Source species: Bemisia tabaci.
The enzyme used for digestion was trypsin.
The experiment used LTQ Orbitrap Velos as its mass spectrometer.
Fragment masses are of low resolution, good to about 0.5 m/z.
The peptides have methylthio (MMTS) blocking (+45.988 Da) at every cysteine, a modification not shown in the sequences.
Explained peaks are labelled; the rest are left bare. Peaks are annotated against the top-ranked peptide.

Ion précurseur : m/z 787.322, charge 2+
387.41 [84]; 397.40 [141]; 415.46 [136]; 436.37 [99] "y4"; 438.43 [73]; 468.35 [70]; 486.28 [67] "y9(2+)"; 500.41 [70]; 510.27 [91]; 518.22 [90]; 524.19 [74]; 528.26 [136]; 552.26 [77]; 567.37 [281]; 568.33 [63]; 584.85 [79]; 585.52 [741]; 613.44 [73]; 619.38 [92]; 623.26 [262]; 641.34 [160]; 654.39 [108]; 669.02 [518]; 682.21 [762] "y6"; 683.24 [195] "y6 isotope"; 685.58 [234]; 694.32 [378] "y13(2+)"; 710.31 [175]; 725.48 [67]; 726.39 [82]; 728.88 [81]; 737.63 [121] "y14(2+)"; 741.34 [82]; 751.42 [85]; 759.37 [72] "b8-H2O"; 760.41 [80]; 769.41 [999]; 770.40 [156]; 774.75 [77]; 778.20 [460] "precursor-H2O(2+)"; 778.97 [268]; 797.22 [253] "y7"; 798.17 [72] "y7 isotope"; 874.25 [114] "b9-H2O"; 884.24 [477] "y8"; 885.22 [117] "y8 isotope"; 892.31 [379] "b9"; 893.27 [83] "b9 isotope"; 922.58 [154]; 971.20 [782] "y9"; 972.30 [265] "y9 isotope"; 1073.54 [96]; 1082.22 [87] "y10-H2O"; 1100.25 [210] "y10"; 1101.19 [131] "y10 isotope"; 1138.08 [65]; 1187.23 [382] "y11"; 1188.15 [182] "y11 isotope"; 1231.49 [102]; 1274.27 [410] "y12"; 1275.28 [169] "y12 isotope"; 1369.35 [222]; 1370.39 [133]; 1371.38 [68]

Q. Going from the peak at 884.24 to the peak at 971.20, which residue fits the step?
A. The gap comes to 86.96. The residue that fits is serine (S), residue mass 87.03.

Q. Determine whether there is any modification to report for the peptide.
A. None.

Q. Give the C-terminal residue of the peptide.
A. Lysine, i.e. K.

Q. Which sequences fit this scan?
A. {"VSLSSESSDPCSDSK": "almost certain"}

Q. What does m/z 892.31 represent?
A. m/z 892.31 is b9: the first 9 residues (VSLSSESSD), charge 1+.

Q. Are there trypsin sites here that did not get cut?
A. It has none.

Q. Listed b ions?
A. b9.